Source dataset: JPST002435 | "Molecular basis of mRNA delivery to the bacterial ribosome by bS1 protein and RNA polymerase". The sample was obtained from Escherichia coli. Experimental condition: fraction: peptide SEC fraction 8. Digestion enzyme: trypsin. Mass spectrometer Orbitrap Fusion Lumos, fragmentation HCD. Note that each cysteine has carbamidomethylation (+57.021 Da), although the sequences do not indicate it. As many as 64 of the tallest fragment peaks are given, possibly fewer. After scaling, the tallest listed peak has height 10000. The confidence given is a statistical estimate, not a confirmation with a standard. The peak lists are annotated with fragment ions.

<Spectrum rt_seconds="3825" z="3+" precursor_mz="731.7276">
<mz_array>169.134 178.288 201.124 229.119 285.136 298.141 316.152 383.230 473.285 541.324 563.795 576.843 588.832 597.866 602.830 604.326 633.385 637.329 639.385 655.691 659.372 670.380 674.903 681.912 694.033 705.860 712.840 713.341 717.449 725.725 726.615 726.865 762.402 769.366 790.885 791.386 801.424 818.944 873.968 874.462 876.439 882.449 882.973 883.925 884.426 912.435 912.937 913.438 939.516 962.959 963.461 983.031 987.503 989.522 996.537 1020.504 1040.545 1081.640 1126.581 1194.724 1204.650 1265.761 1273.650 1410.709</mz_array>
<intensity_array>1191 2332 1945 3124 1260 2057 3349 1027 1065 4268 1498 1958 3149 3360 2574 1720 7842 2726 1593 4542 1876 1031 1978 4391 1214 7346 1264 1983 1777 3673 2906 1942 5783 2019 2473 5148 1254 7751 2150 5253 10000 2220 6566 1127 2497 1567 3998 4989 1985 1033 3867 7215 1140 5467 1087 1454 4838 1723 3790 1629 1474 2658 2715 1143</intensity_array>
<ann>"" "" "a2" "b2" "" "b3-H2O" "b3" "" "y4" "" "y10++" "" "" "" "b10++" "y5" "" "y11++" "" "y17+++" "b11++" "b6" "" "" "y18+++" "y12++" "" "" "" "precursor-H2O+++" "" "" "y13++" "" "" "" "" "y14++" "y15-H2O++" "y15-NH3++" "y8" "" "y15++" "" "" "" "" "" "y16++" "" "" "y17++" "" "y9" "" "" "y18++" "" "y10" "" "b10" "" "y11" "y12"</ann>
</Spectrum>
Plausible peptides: {"LDSLQLLHFHLGSQMANIR": "99%"}
Formula: C97H157N29O27S
Calculated mass: 2192.1524 Da
Error: +3.9 ppm
Explained intensity: 55%
Bonds covered: 13 of 18
Protein: Biosynthetic arginine decarboxylase (speA, Q8XCX9)
Taxon: Escherichia coli
Precursor neutral mass: 2192.161 Da
Looks chimeric with: FHAGQEVLLTGWGVGENHWGGLAEQAR, 4+, precursor 730.62. Ions: 285.136 = b2, 769.366 = b7, 801.424 = y8, 882.449 = b8, 987.503 = y9